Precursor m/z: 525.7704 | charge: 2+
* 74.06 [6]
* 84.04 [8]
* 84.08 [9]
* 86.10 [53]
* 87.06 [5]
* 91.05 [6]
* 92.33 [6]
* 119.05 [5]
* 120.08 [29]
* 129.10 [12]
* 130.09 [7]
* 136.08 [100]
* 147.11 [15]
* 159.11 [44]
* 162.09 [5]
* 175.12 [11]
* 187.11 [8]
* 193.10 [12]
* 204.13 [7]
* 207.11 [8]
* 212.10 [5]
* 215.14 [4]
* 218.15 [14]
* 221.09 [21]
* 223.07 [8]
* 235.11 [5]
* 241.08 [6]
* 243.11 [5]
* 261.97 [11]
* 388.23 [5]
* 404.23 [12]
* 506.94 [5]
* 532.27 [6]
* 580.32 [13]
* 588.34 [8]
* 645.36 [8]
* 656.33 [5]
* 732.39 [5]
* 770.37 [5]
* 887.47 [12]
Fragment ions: 136.08 imm. Y, 86.10 imm. L/I, 221.09 b2, 147.11 y1, 218.15 y2, 193.10 a2, 129.10 y1-H2O, 404.23 y3, 887.47 y8, 84.08 imm. K-NH3, 84.04 imm. Q-NH3, 130.09 y1-NH3, 87.06 imm. N, 243.11 internal NQ
Top hit: YGANQLWAK (prob. 0.99)
PTMs: none | Chemical formula: C49H71N13O13 | Precursor error: -3.0 ppm | Neutral mass: 1049.526 Da

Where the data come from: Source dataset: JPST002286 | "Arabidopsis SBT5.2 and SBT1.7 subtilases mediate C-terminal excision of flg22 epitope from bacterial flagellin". Conditions of this sample: organism: Arabidopsis thaliana; strain: Columbia; material: native 2D gel piece of submerged culture medium; genotype: wild type; medium: B5 liquid medium with 1% sucrose; extract: in-gel Lys-C/trypsin digest. Proteolysis was carried out with trypsin. Measured on Q Exactive (HCD).